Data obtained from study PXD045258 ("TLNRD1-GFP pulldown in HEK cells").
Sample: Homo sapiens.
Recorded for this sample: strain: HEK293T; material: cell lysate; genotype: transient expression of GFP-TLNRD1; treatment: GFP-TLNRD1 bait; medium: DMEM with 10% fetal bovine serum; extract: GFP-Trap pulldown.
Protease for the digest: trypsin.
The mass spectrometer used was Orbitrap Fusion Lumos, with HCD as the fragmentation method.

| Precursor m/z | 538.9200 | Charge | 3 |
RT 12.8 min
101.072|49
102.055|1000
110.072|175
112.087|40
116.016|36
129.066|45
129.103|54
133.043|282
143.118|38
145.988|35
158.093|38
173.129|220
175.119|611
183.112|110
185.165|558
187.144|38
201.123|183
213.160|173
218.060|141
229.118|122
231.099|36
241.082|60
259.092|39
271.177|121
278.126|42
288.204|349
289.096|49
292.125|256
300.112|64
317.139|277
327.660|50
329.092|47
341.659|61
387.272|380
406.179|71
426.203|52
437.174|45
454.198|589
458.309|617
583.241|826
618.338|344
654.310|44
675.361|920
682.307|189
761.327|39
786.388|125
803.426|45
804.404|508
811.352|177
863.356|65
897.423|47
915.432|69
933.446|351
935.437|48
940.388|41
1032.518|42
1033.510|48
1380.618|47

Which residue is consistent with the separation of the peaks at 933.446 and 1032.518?
The spacing of 99.072 matches valine (V), whose residue mass is 99.068.

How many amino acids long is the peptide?
It contains 13 residues.

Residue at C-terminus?
The residue is arginine (R).

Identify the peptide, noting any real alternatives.
C(+57.02)RHEVEQ(+0.98)GC(+57.02)AVLR - 0.99

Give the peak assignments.
- 102.055: imm. E
- 110.072: imm. H
- 112.087: imm. R-NH3
- 133.043: a1
- 158.093: y1-NH3
- 175.119: y1
- 185.165: internal VL-CO
- 201.123: internal EV-CO
- 213.160: internal VL
- 218.060: internal GC(+57.02)
- 229.118: internal EV
- 231.099: internal EQ(+0.98)-CO
- 241.082: internal EQ(+0.98)-H2O
- 259.092: internal EQ(+0.98)
- 271.177: y2-NH3
- 288.204: y2
- 289.096: internal GC(+57.02)A
- 292.125: b4 2+
- 300.112: b2-NH3
- 317.139: b2
- 341.659: b5 2+
- 387.272: y3
- 406.179: b6 2+
- 426.203: a3
- 437.174: b3-NH3
- 454.198: b3
- 458.309: y4
- 583.241: b4
- 618.338: y5
- 654.310: a5
- 675.361: y6
- 682.307: b5
- 804.404: y7
- 811.352: b6
- 915.432: y8-H2O
- 933.446: y8
- 940.388: b7
- 1032.518: y9